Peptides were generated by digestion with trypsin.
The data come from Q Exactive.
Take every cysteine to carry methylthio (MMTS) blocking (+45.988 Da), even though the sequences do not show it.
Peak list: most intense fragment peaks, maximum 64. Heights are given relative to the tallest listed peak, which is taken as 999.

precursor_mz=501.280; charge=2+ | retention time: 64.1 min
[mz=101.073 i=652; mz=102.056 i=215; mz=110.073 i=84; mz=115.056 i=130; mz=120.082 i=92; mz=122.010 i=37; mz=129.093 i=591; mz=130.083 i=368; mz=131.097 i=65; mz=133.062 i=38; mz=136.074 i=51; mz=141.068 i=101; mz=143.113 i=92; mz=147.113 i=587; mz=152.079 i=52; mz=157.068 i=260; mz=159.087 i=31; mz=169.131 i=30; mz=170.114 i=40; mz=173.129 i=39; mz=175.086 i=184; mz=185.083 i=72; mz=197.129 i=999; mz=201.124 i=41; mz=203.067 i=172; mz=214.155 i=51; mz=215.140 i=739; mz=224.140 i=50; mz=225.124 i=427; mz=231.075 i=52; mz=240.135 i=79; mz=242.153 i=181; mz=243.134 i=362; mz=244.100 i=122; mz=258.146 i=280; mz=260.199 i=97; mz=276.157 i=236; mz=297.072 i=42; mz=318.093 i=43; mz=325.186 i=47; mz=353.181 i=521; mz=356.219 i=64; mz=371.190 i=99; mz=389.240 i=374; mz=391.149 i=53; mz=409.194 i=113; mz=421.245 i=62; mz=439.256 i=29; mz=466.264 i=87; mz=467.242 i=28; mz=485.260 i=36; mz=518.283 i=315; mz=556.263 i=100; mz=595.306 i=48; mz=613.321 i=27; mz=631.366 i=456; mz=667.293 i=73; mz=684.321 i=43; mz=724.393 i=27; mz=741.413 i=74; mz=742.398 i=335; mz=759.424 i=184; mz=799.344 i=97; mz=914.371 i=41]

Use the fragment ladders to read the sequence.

Precursor m/z 501.280 at 2+ works out to 1000.545 Da neutral mass.

y-ion series, C-terminus onward, starting at 19.018 (water plus a proton):
y1 147.113: +128.095 = K
y2 276.157: +129.044 = E
y3 389.240: +113.083 = L/I
y4 518.283: +129.043 = E
y5 631.366: +113.083 = L/I
y6 759.424: +128.058 = Q
Gap from the last y ion to MH+: 242.13 = a gap, perhaps E + L/I, or K + N

b-ion series, N-terminus onward, starting at 1.007 (a proton):
b2 243.134: +242.127 = a gap, perhaps E + L/I, or K + N
b3 371.190: +128.056 = Q
b5 613.321: +242.131 = a gap, perhaps E + L/I, or K + N
Remaining mass between the last b ion and MH+ - H2O: 370.22 = a stretch that the mass alone does not identify

That gives [gap 242.127]QLELEK; these steps do not settle the rest. Any L could be I.

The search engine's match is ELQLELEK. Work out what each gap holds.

242.127 Da is EL, whose residues add up to 242.127.
Calculated mass 1000.544 Da; observed 1000.545 Da.

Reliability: secure
Peaks accounted for: 147.113 y1, 276.157 y2, 389.240 y3, 518.283 y4, 631.366 y5, 759.424 y6, 243.134 b2, 371.190 b3, 613.321 b5, 258.146 y2-H2O, 741.413 y6-H2O, 742.398 y6-NH3, 225.124 b2-H2O, 353.181 b3-H2O, 466.264 b4-H2O, 595.306 b5-H2O, 102.056 a1, 215.140 a2, 356.219 internal LEL, 485.260 internal LELE